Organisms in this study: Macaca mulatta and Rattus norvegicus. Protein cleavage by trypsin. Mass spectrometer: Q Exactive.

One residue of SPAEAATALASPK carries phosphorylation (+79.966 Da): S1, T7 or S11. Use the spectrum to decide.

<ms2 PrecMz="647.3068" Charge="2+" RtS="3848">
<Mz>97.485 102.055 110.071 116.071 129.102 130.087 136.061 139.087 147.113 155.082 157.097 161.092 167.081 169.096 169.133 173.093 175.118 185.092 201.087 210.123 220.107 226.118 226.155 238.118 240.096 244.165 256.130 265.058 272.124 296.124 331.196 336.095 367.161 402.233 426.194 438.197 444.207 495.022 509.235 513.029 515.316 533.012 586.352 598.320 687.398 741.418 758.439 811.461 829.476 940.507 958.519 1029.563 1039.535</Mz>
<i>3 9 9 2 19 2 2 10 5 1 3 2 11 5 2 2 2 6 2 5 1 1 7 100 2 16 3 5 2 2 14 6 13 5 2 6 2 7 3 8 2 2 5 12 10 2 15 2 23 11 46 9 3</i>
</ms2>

The modified residue is S1: S[+79.9663]PAEAATALASPK. Fits S1, not T7: y8 at 758.439, y9 at 829.476 and y10 at 958.519. Checked against y8 at 758.439, y9 at 829.476 and y10 at 958.519: S1 fits, no fit for S11.

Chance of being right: 99%
Assignments: 102.055 (Imm-E) | 129.102 (y1-H2O) | 130.087 (y1-NH3) | 147.113 (y1) | 155.082 (internal AT-H2O) | 157.097 (internal SP-CO) | 167.081 (b2-H3PO4) | 169.096 (internal PA) | 173.093 (internal AT) | 185.092 (internal SP) | 201.087 (internal AE) | 226.155 (y2-H2O) | 238.118 (b3-H3PO4) | 244.165 (y2) | 256.130 (internal ASP) | 265.058 (b2) | 272.124 (internal AEA) | 331.196 (y3) | 336.095 (b3) | 367.161 (b4-H3PO4) | 402.233 (y4) | 438.197 (b5-H3PO4) | 509.235 (b6-H3PO4) | 515.316 (y5) | 586.352 (y6) | 598.320 (precursor-H3PO4++) | 687.398 (y7) | 741.418 (y8-NH3) | 758.439 (y8) | 811.461 (y9-H2O) | 829.476 (y9) | 940.507 (y10-H2O) | 958.519 (y10) | 1029.563 (y11)